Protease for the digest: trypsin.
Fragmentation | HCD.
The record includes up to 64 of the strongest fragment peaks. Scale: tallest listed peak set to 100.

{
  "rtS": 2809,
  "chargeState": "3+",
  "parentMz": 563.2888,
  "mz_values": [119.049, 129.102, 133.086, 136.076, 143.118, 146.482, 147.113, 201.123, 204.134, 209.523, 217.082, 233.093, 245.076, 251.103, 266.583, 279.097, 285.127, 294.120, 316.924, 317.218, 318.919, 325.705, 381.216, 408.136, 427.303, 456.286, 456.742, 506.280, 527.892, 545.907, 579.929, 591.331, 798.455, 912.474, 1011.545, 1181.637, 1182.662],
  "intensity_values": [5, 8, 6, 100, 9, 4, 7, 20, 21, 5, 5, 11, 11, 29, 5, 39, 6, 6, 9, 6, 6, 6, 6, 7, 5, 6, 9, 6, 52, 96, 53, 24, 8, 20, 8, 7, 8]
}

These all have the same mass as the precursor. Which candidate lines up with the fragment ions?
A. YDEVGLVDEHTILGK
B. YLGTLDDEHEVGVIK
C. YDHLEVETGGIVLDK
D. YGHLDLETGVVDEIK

Candidate A, YDEVGLVDEHTILGK.

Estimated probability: 99%
Ions assigned:
* 136.076 = immonium Y
* 279.097 = b2
* 251.103 = a2
* 591.331 = y11^2+
* 204.134 = y2
* 912.474 = y8
* 245.076 = int DE
* 456.742 = y8^2+
* 129.102 = y1-H2O
* 1011.545 = y9
* 1181.637 = y11
* 147.113 = y1
* 408.136 = b3
* 317.218 = y3
* 506.280 = y9^2+
* 325.705 = y6-H2O^2+
* 217.082 = int DE-CO